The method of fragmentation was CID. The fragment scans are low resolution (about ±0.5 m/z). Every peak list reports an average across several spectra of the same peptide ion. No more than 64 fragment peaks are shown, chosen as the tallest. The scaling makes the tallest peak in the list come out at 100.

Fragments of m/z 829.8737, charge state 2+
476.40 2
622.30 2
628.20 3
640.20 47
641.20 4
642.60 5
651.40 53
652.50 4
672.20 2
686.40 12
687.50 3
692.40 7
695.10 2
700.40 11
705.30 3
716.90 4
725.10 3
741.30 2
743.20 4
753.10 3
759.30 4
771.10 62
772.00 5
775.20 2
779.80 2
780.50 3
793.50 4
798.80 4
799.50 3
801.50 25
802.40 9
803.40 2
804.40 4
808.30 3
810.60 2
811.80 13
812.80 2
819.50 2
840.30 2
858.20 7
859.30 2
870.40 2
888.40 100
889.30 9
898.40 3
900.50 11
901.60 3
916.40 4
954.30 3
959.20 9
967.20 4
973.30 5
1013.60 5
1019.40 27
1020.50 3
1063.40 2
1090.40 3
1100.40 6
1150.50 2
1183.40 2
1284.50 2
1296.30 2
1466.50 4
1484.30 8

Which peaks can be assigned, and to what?
476.40 = y4; 640.20 = b6; 641.20 = b6 13C; 651.40 = y12^2+; 692.40 = y6; 716.90 = y13^2+; 743.20 = a7; 753.10 = b7-H2O; 771.10 = b7; 772.00 = b7 13C; 870.40 = y8-H2O; 888.40 = y8; 889.30 = y8 13C; 967.20 = b9; 1019.40 = y9; 1020.50 = y9 13C; 1090.40 = y10; 1183.40 = b11

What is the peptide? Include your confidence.
Q[Gln->pyro-Glu]DMPNAMPVSELTDK (prob. 99%)

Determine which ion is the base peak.
Ion: y8. m/z: 888.40. Corresponds to the last 8 residues (PVSELTDK), charge 1+.

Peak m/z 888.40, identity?
mz=888.40; ion=y8; description=the last 8 residues (PVSELTDK), charge 1+

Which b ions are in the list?
b6, b7, b9 and b11.

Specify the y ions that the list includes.
y4, y6, y8, y9, y10, y12 and y13.